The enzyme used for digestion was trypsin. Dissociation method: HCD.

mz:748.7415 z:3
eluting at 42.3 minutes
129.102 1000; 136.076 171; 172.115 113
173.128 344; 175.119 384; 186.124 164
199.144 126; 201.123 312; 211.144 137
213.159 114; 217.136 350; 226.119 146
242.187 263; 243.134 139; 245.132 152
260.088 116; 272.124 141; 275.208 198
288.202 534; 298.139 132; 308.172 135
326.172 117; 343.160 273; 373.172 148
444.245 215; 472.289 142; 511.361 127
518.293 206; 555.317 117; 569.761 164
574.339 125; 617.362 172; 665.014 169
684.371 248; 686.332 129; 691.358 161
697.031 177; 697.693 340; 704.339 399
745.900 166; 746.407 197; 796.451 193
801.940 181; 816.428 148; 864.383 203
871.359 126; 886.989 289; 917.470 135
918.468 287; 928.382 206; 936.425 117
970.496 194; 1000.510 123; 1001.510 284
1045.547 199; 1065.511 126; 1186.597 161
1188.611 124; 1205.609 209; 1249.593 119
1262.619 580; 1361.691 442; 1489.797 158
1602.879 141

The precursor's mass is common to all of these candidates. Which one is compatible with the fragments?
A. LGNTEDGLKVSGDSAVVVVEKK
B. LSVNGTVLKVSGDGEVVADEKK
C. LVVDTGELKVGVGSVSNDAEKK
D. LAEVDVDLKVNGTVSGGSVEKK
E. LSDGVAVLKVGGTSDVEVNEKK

(E)
Matched b and y ion counts: 1 for A, 2 for B, 2 for C, 1 for D and 13 for E.

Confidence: 99%
Ion assignments: [(129.102, "y(1)-H2O"), (173.128, "a(2)"), (201.123, "b(2)"), (260.088, "int SDG"), (272.124, "int DGV"), (275.208, "y(2)"), (298.139, "b(3)-H2O"), (343.160, "int EVN"), (373.172, "b(4)"), (518.293, "y(4)"), (617.362, "y(5)"), (746.407, "y(6)"), (801.940, "y(15)^2"), (886.989, "y(17)^2"), (1205.609, "y(11)"), (1262.619, "y(12)"), (1361.691, "y(13)"), (1489.797, "y(14)"), (1602.879, "y(15)")]